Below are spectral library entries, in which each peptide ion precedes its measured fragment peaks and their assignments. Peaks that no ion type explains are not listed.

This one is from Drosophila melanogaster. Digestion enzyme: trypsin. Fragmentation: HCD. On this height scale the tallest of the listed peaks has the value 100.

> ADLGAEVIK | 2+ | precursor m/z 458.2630
- mz:129.103 int:60 = y1-H2O
- mz:130.087 int:15 = y1-NH3
- mz:147.113 int:25 = y1
- mz:159.077 int:28 = a2
- mz:187.072 int:27 = b2
- mz:258.110 int:17 = internal GAE
- mz:260.198 int:27 = y2
- mz:357.178 int:25 = b4
- mz:559.347 int:18 = y5
- mz:616.369 int:100 = y6
- mz:729.453 int:41 = y7
Confidence: 0.99